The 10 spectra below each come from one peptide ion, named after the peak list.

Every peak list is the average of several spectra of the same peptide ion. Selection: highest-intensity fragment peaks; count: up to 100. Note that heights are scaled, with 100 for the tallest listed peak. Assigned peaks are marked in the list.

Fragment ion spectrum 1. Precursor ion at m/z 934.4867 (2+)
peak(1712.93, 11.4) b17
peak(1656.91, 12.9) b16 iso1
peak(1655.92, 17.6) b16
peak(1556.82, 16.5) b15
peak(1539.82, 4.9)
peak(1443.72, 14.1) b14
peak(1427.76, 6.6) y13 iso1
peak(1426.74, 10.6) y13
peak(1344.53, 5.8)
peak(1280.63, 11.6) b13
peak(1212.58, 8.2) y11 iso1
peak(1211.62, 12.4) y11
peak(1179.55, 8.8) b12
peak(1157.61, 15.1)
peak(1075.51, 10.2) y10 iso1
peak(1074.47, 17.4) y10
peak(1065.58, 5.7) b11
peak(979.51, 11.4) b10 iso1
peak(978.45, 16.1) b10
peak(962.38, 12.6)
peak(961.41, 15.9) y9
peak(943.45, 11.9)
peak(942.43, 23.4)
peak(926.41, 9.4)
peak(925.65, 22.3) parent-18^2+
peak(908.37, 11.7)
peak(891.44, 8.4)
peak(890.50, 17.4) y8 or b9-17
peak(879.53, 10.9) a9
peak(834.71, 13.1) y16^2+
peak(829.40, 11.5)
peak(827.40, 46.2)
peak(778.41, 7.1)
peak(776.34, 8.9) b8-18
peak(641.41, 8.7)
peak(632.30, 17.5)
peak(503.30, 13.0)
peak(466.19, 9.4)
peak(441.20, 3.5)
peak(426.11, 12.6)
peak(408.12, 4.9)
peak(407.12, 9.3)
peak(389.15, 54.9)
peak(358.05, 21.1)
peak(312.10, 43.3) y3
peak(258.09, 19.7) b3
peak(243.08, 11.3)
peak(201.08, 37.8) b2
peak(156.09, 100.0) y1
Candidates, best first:
  SLGALNTHLASNTYLVGH: 99%
PTMs: none
Elemental formula: C82H130N24O26
Calculated monoisotopic mass: 1866.9588 Da

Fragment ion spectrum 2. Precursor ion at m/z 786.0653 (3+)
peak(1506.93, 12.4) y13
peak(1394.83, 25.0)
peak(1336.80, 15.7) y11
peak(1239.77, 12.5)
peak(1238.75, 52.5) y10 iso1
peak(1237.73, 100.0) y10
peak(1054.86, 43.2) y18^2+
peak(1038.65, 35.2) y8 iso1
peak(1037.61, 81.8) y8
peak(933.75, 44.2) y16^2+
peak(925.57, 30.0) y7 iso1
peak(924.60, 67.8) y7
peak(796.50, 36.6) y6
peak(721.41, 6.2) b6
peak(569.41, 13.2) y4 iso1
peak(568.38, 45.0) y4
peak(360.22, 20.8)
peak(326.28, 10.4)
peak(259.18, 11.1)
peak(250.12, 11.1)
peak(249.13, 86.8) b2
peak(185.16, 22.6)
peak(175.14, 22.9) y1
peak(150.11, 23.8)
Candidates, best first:
  TM(+15.99)LETEELGVSILQDLHQQR: 99%
PTMs: oxidation on M2
Elemental formula: C99H166N28O36S
Calculated monoisotopic mass: 2355.1740 Da

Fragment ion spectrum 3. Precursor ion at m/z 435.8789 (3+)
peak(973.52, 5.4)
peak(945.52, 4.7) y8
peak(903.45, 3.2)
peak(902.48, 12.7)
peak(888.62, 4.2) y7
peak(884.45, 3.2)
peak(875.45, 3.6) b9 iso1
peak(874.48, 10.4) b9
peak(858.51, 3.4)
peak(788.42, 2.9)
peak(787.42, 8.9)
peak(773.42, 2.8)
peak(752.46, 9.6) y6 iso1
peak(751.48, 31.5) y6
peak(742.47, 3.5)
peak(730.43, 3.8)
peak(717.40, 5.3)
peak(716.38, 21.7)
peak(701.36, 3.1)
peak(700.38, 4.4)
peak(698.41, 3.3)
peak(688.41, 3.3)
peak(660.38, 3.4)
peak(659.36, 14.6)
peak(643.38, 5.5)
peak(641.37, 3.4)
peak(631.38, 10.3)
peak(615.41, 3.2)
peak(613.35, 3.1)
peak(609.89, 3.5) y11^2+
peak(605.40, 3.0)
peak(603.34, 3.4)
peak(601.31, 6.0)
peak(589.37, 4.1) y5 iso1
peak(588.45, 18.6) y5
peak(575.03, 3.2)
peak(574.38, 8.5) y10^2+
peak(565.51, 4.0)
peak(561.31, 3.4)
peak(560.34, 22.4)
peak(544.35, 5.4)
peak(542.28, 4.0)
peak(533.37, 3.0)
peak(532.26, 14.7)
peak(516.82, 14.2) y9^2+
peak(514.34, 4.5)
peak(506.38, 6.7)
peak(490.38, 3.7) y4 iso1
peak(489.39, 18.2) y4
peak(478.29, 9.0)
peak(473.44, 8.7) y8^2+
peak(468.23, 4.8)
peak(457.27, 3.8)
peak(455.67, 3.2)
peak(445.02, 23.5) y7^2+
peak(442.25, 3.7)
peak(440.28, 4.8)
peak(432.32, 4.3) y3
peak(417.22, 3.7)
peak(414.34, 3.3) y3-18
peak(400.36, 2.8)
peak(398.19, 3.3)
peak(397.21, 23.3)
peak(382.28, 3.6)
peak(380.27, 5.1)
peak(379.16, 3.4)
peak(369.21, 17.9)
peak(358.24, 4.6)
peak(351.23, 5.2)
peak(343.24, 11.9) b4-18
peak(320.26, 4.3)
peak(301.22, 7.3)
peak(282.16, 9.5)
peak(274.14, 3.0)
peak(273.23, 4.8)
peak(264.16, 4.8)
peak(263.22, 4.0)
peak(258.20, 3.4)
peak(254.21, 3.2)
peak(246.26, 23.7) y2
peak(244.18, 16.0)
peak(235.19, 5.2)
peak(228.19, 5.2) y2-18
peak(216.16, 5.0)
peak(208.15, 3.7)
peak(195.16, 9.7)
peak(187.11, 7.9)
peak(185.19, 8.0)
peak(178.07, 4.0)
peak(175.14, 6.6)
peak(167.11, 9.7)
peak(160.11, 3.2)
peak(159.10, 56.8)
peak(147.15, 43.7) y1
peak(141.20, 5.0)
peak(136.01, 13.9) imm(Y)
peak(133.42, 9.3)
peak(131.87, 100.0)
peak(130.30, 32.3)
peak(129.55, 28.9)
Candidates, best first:
  SADSGHYVGWVK: 99%
PTMs: none
Elemental formula: C59H84N16O18
Calculated monoisotopic mass: 1304.6149 Da

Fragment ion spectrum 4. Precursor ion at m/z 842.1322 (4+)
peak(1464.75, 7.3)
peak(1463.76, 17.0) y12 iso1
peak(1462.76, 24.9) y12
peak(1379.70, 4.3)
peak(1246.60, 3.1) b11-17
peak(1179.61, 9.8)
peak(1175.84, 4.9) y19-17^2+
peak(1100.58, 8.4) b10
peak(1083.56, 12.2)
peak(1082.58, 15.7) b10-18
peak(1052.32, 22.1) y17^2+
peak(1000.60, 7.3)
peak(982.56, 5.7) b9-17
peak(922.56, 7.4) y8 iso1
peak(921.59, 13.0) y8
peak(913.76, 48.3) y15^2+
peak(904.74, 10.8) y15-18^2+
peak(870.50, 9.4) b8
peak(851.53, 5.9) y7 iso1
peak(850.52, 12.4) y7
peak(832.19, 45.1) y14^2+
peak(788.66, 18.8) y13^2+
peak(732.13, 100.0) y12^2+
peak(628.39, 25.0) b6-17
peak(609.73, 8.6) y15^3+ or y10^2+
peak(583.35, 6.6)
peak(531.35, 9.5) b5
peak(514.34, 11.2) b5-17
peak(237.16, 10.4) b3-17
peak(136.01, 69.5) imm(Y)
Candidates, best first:
  VGPYNNPQETYNYYSLPFC(+57.02)HASENHVHK: 90%
PTMs: carbamidomethylation on C19
Elemental formula: C151H209N41O46S
Calculated monoisotopic mass: 3364.4996 Da

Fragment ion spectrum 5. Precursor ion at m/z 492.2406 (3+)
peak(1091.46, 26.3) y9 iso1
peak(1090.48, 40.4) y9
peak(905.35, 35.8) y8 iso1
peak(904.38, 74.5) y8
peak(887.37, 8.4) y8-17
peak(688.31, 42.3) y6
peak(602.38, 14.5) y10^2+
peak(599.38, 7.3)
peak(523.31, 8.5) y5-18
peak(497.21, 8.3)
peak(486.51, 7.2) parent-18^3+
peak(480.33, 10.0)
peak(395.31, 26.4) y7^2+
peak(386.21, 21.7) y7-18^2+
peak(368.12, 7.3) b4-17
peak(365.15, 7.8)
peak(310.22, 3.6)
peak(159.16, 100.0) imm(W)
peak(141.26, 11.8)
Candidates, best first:
  SPSIWDTFTHAGR: 90%
PTMs: none
Elemental formula: C66H95N19O20
Calculated monoisotopic mass: 1473.7001 Da

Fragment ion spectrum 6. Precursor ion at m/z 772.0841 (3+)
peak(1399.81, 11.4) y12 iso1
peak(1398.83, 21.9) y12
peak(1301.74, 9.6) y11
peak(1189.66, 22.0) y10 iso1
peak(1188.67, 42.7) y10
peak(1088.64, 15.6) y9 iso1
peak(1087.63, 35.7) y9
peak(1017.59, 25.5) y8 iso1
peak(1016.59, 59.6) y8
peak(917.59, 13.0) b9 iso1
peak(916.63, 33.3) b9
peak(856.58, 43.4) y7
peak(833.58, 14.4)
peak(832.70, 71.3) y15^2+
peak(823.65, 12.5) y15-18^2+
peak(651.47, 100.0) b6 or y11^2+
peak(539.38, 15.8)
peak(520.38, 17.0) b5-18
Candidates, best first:
  SHSLLIPPAPLTAC(+57.02)GDWPLLR: 90%
PTMs: carbamidomethylation on C14
Elemental formula: C106H168N28O28S
Calculated monoisotopic mass: 2313.2304 Da

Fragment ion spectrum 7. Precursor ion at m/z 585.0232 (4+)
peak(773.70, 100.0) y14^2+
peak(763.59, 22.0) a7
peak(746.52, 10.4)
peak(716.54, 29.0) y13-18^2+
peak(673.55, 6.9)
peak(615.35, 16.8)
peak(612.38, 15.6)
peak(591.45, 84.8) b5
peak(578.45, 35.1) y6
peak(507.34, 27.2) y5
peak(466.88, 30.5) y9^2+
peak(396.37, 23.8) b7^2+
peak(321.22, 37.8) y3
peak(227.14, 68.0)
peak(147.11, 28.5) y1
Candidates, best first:
  RPHSILSPEIC(+57.02)N(+0.98)GC(+57.02)HAADSSK: 90%
PTMs: carbamidomethylation on C11, deamidation on N12 and carbamidomethylation on C14
Elemental formula: C95H153N31O34S2
Calculated monoisotopic mass: 2336.0638 Da
Taxon: Zea mays

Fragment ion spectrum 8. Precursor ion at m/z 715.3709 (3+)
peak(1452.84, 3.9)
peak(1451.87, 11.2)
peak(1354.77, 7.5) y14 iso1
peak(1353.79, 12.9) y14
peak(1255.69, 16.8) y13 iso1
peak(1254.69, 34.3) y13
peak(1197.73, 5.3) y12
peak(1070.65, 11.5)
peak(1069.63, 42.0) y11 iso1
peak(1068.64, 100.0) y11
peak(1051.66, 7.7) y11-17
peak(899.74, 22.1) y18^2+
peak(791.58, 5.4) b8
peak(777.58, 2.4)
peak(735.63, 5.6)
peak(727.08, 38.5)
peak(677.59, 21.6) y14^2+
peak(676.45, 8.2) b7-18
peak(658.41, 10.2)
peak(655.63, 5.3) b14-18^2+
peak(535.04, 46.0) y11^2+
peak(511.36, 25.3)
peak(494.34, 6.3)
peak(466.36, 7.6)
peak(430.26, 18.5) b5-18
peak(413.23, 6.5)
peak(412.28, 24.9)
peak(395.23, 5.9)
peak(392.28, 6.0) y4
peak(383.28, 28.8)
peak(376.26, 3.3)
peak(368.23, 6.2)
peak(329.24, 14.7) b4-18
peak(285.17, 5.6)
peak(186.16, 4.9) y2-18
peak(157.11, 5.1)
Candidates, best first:
  SGTTTVFPVGEPGPRPATTSGK: 90%
PTMs: none
Elemental formula: C93H150N26O32
Calculated monoisotopic mass: 2143.0909 Da

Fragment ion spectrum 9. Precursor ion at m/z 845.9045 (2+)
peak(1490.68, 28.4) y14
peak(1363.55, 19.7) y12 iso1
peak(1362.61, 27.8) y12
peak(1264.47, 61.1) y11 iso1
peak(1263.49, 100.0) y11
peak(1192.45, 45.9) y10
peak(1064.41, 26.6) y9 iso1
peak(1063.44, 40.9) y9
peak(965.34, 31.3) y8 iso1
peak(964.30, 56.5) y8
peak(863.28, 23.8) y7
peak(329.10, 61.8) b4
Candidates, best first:
  TVGAVAEVTEEEAEEK: 90%
PTMs: none
Elemental formula: C70H115N17O31
Calculated monoisotopic mass: 1689.7945 Da

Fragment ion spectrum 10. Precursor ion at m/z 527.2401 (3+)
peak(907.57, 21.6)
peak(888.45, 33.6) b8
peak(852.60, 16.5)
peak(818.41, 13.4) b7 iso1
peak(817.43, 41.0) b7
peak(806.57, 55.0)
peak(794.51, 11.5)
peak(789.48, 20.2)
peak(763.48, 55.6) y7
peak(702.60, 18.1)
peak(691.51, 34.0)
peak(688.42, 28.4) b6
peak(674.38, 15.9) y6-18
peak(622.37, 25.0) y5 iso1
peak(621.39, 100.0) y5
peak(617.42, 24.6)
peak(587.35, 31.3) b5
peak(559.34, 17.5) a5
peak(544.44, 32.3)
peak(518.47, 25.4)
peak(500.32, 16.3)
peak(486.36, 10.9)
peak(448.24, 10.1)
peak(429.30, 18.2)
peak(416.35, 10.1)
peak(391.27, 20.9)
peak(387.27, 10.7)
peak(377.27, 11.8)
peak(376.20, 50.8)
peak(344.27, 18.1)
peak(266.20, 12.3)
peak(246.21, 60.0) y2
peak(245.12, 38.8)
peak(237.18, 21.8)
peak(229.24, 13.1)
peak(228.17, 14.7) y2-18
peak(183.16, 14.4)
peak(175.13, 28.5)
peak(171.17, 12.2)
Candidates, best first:
  SAQHYTEAAMDEVK: 90%
PTMs: none
Elemental formula: C66H102N18O25S
Calculated monoisotopic mass: 1578.6984 Da

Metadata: Origin (species): Zea mays. The experiment used HCD for fragmentation. Expect fragment mass errors of up to 0.5 m/z.